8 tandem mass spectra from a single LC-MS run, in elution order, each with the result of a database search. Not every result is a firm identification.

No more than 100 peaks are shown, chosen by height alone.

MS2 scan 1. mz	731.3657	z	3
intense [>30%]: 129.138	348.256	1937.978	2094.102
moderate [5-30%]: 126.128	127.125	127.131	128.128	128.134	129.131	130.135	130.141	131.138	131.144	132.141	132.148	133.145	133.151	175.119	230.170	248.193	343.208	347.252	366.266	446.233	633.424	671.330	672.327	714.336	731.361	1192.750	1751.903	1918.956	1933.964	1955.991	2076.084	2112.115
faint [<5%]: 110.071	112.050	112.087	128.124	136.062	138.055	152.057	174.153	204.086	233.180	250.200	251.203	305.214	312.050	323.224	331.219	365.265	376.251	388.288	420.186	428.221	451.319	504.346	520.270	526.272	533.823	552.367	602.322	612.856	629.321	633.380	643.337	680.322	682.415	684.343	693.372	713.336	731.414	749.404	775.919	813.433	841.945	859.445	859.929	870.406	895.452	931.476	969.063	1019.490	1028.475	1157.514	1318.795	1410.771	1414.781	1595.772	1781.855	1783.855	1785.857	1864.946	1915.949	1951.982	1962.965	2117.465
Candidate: [TMTpro]-AK[TMTpro]EEGTGESAGGS[Phospho]PAR
Certainty: very high, 98%
Lower-ranked matches: none
Peak annotations: 112.087 immonium R-17; 126.128 tag reporter; 127.125 tag reporter; 127.131 tag reporter; 128.124 tag reporter; 128.128 tag reporter; 128.134 tag reporter; 129.131 tag reporter; 129.138 tag reporter; 130.135 tag reporter; 130.141 tag reporter; 131.138 tag reporter; 131.144 tag reporter; 132.141 tag reporter; 132.148 tag reporter; 133.145 tag reporter; 133.151 tag reporter; 175.119 y1; 305.214 tag ion; 343.208 y3; 348.256 a1; 376.251 b1; 526.272 y6-98; 533.823 b4(2+); 612.856 b6(2+); 684.343 y8-98; 731.361 parent(3+); 749.404 b9(2+); 775.919 b10-18(2+); 813.433 b11(2+); 841.945 b12(2+); 859.929 y15-98(2+); 870.406 y10-98; 1028.475 y12-98; 1157.514 y13-98; 1410.771 b8; 1751.903 b13-98

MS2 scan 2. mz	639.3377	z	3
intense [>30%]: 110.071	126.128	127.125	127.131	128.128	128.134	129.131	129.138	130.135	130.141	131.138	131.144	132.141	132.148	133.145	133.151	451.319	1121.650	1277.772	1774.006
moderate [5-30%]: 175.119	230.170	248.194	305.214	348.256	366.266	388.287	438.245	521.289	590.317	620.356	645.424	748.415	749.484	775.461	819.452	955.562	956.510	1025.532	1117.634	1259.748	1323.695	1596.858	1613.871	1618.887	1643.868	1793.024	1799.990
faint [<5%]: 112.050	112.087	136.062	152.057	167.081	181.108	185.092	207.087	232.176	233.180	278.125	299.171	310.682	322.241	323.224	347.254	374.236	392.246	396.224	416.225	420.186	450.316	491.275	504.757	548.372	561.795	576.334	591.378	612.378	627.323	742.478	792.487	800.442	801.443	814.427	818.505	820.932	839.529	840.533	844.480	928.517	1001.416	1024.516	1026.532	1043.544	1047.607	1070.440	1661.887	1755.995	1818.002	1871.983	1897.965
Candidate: [TMTpro]-SEVQAHS[Phospho]PSRK[TMTpro] picked at isotope +2
Certainty: high, 85%
Lower-ranked matches: something else - very low, 15%
Peak annotations: 110.071 immonium H; 112.087 immonium R-17; 126.128 tag reporter; 127.125 tag reporter; 127.131 tag reporter; 128.128 tag reporter; 128.134 tag reporter; 129.131 tag reporter; 129.138 tag reporter; 130.135 tag reporter; 130.141 tag reporter; 131.138 tag reporter; 131.144 tag reporter; 132.141 tag reporter; 132.148 tag reporter; 133.145 tag reporter; 133.151 tag reporter; 299.171 internal-VQA; 305.214 tag ion; 392.246 b1; 451.319 y1; 521.289 b2; 561.795 b8-98(2+); 620.356 b3; 748.415 b4; 801.443 b5-18; 819.452 b5; 928.517 a6; 956.510 b6; 1025.532 b7-98; 1026.532 b7-98 13C

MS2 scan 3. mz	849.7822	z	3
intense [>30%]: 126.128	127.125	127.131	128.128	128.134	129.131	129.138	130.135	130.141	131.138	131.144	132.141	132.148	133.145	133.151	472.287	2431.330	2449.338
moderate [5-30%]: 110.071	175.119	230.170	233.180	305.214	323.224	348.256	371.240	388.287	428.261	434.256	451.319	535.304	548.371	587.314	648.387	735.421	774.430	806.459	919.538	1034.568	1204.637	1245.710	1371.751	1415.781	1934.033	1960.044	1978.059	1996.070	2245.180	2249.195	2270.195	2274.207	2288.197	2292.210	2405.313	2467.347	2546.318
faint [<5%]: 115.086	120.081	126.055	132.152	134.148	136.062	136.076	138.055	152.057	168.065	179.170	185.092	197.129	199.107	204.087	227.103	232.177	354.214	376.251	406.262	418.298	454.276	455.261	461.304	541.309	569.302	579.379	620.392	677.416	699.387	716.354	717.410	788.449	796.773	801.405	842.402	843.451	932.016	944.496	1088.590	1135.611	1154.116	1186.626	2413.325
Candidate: [TMTpro]-ETISAIDTS[Phospho]PK[TMTpro]EN[Deamidated]TPVR
Certainty: high, 90%
Lower-ranked matches: none
Peak annotations: 126.128 tag reporter; 127.125 tag reporter; 127.131 tag reporter; 128.128 tag reporter; 128.134 tag reporter; 129.131 tag reporter; 129.138 tag reporter; 130.135 tag reporter; 130.141 tag reporter; 131.138 tag reporter; 131.144 tag reporter; 132.141 tag reporter; 132.148 tag reporter; 132.152 tag reporter; 133.145 tag reporter; 133.151 tag reporter; 134.148 tag reporter; 175.119 y1; 305.214 tag ion; 354.214 y3-17; 371.240 y3; 406.262 a1; 434.256 b1; 454.276 y4-18; 455.261 y4-17; 472.287 y4; 535.304 b2; 569.302 y5-18; 587.314 y5; 620.392 a3; 648.387 b3; 716.354 y6; 717.410 b4-18; 735.421 b4; 774.430 internal-PK[TMTpro]EN[Deamidated]; 788.449 b5-18; 806.459 b5; 919.538 b6; 932.016 b12-98(2+); 1034.568 b7; 1088.590 b15-98(2+); 1135.611 b8; 1204.637 b9-98; 1245.710 y8; 1415.781 y10-98; 1978.059 b13-98

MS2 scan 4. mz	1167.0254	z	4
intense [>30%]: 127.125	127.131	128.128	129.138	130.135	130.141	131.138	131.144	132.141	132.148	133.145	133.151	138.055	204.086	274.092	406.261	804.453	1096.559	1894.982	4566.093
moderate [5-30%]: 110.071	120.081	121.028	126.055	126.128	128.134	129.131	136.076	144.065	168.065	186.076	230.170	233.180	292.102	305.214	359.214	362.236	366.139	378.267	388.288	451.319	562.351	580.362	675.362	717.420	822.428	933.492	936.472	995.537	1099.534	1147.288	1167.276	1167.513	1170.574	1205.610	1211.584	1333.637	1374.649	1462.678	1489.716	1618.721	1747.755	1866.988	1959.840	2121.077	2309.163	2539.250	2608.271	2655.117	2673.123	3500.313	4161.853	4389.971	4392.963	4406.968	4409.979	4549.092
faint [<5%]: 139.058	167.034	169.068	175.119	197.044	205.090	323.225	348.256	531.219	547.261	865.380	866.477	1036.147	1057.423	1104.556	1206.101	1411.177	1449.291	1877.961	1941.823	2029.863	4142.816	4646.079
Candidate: [TMTpro]-TPGDFNYAYQ[Deamidated]K[TMTpro]PES[Phospho]TTESPDEEDYDYESHEK[TMTpro]
Certainty: high, 90%
Lower-ranked matches: none
Peak annotations: 110.071 immonium H; 120.081 immonium F; 126.128 tag reporter; 127.125 tag reporter; 127.131 tag reporter; 128.128 tag reporter; 128.134 tag reporter; 129.131 tag reporter; 129.138 tag reporter; 130.135 tag reporter; 130.141 tag reporter; 131.138 tag reporter; 131.144 tag reporter; 132.141 tag reporter; 132.148 tag reporter; 133.145 tag reporter; 133.151 tag reporter; 136.076 immonium Y; 305.214 tag ion; 359.214 y3(2+); 378.267 a1; 406.261 b1; 451.319 y1; 531.219 internal-PGDFN; 562.351 y2-18; 580.362 y2; 675.362 b4; 717.420 y3; 804.453 y4; 822.428 b5; 865.380 y11-18(2+); 933.492 y5; 936.472 b6; 1096.559 y6; 1099.534 b7; 1170.574 b8; 1211.584 y7; 1333.637 b9; 1374.649 y8; 1462.678 b10; 1618.721 y10; 1747.755 y11; 1866.988 a11; 1877.961 b11-17; 1894.982 b11; 1941.823 y13-18; 1959.840 y13; 2121.077 b13; 2608.271 b18-98; 2673.123 y20-98; 4161.853 y30-98

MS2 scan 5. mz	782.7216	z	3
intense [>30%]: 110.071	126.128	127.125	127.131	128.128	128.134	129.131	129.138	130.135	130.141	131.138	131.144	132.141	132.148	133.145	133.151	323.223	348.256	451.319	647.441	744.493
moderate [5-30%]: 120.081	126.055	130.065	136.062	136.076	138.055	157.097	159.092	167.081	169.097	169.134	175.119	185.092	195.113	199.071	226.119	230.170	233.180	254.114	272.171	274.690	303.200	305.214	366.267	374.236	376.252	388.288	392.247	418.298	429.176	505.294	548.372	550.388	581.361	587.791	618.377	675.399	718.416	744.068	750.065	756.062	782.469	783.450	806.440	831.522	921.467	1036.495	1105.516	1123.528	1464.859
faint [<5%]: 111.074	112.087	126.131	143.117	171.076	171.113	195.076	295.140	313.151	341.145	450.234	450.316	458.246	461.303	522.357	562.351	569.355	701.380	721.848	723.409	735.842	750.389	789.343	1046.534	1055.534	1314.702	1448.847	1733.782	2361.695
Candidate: [TMTpro]-AELGMN[Deamidated]DS[Phospho]PSQSPPVK[TMTpro]
Certainty: high, 90%
Lower-ranked matches: none
Peak annotations: 126.128 tag reporter; 126.131 tag reporter; 127.125 tag reporter; 127.131 tag reporter; 128.128 tag reporter; 128.134 tag reporter; 129.131 tag reporter; 129.138 tag reporter; 130.135 tag reporter; 130.141 tag reporter; 131.138 tag reporter; 131.144 tag reporter; 132.141 tag reporter; 132.148 tag reporter; 133.145 tag reporter; 133.151 tag reporter; 295.140 internal-PSQ-18; 305.214 tag ion; 313.151 internal-PSQ; 348.256 a1; 376.252 b1; 451.319 y1; 505.294 b2; 550.388 y2; 618.377 b3; 647.441 y3; 675.399 b4; 744.493 y4; 750.065 parent-98(3+); 806.440 b5; 831.522 y5; 921.467 b6; 1036.495 b7; 1105.516 b8-98

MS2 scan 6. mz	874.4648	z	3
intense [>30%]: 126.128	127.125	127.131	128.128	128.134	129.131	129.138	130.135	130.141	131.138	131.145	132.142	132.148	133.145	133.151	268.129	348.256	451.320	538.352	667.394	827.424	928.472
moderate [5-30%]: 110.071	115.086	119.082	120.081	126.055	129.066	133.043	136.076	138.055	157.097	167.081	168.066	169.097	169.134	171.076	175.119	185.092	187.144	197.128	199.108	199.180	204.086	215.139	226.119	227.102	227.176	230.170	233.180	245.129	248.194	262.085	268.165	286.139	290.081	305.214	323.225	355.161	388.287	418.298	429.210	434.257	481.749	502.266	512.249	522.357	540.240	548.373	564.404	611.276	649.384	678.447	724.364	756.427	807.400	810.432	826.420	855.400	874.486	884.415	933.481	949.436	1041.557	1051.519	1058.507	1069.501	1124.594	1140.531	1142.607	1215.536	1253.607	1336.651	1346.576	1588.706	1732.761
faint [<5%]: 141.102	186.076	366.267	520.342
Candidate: IIPSTPFPQEGQALTLTC[Carbamidomethyl]ESK[TMTpro]
Certainty: very high, 99%
Lower-ranked matches: none
Peak annotations: 120.081 immonium F; 126.128 tag reporter; 127.125 tag reporter; 127.131 tag reporter; 128.128 tag reporter; 128.134 tag reporter; 129.131 tag reporter; 129.138 tag reporter; 130.135 tag reporter; 130.141 tag reporter; 131.138 tag reporter; 131.145 tag reporter; 132.142 tag reporter; 132.148 tag reporter; 133.043 immonium C(cam); 133.145 tag reporter; 133.151 tag reporter; 199.180 a2; 227.176 b2; 268.129 internal-PST-18; 286.139 internal-PST; 305.214 tag ion; 355.161 internal-PQE; 451.320 y1; 520.342 y2-18; 538.352 y2; 540.240 internal-PQEGQ; 611.276 internal-PQEGQA; 649.384 y3-18; 667.394 y3; 756.427 b7; 827.424 y4; 928.472 y5; 933.481 y14(2+); 1041.557 y6; 1124.594 y7-18; 1142.607 y7

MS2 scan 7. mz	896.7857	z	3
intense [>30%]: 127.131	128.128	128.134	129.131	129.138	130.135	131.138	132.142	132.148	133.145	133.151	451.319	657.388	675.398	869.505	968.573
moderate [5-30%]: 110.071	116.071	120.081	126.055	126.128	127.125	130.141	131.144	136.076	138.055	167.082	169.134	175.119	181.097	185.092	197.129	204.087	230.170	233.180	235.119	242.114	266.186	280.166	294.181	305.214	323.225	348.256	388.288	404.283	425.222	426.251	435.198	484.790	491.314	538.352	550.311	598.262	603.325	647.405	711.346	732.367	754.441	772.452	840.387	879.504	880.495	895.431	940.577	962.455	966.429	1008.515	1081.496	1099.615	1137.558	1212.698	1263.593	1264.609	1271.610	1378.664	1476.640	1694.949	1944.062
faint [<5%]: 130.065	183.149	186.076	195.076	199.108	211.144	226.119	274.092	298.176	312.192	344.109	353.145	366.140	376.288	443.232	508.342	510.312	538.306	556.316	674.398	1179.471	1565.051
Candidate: [TMTpro]-VSPSPPVMIPTVPHAEYIEGS[Phospho]P
Certainty: very high, 99%
Lower-ranked matches: none
Peak annotations: 110.071 immonium H; 116.071 y1; 126.128 tag reporter; 127.125 tag reporter; 127.131 tag reporter; 128.128 tag reporter; 128.134 tag reporter; 129.131 tag reporter; 129.138 tag reporter; 130.135 tag reporter; 130.141 tag reporter; 131.138 tag reporter; 131.144 tag reporter; 132.142 tag reporter; 132.148 tag reporter; 133.145 tag reporter; 133.151 tag reporter; 136.076 immonium Y; 169.134 internal-PV-28; 181.097 internal-PT-18; 183.149 internal-IP-28; 185.092 y2-98; 197.129 internal-PV; 199.108 internal-PT; 211.144 internal-IP; 235.119 internal-PH; 242.114 y3-98; 280.166 internal-PTV-18; 294.181 internal-PPV; 298.176 internal-PTV; 305.214 tag ion; 312.192 internal-IPT; 376.288 a1; 404.283 b1; 425.222 internal-PPVM; 435.198 internal-PHAE; 443.232 internal-MIPT; 491.314 b2; 538.306 internal-PPVMI; 598.262 internal-PHAEY; 603.325 internal-PTVPHA; 647.405 a4; 657.388 b4-18; 675.398 b4; 711.346 internal-PHAEYI; 754.441 b5-18; 772.452 b5; 869.505 b6; 940.577 a7; 968.573 b7; 1081.496 y10-98; 1099.615 b8; 1179.471 y10; 1212.698 b9; 1378.664 y13-98; 1476.640 y13; 1944.062 b16

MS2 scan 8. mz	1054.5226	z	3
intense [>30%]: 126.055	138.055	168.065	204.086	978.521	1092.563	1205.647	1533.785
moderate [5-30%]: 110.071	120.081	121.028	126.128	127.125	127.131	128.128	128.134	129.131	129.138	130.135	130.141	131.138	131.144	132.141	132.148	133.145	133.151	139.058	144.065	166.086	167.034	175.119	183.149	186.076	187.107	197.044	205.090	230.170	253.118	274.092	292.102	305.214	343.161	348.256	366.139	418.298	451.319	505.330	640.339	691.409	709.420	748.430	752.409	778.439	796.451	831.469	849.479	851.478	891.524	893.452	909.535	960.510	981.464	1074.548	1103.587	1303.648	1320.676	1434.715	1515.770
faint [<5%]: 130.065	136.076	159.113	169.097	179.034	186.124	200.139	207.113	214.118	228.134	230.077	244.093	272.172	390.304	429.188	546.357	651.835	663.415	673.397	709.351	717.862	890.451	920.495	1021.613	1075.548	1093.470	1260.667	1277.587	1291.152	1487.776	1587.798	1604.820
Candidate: [TMTpro]-LSWGTENLDNVALSSS[Phospho]PIHSGFLVSF
Certainty: moderate, 70%
Lower-ranked matches: [TMTpro]-LSWGTENLDNVALS[Phospho]SSPIHSGFLVSF - very low, 15%; [TMTpro]-LSWGTENLDNVALSS[Phospho]SPIHSGFLVSF - very low, 15%
Positional isomers that this scan does not fully resolve.
Peak annotations for the leading candidate: 110.071 immonium H; 120.081 immonium F; 126.128 tag reporter; 127.125 tag reporter; 127.131 tag reporter; 128.128 tag reporter; 128.134 tag reporter; 129.131 tag reporter; 129.138 tag reporter; 130.135 tag reporter; 130.141 tag reporter; 131.138 tag reporter; 131.144 tag reporter; 132.141 tag reporter; 132.148 tag reporter; 133.145 tag reporter; 133.151 tag reporter; 159.113 internal-VS-28; 166.086 y1; 169.097 internal-VS-18; 186.124 internal-NV-28; 187.107 internal-VS; 200.139 internal-NL-28; 214.118 internal-NV; 228.134 internal-NL; 230.077 internal-DN; 244.093 internal-EN; 253.118 y2; 305.214 tag ion; 343.161 internal-NLD; 390.304 a1; 418.298 b1; 429.188 internal-HSGF; 505.330 b2; 663.415 a3; 673.397 b3-18; 691.409 b3; 748.430 b4; 831.469 b5-18; 849.479 b5; 893.452 y8; 960.510 b6-18; 978.521 b6; 1074.548 b7-18; 1075.548 b7-18 13C; 1092.563 b7; 1103.587 y10; 1205.647 b8; 1303.648 b9-17; 1320.676 b9; 1434.715 b10; 1515.770 b11-18; 1533.785 b11; 1587.798 b12-17; 1604.820 b12

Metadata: Sample source (organism): Rattus norvegicus. Sample conditions: material: hippocampus; time: aged (70 weeks old at start); extract: phosphopeptide enrichment; tmt mix: ethanol gavage and water gavage rats; fraction: 5. For digestion, trypsin was used. Instrument for these spectra: Q Exactive HF.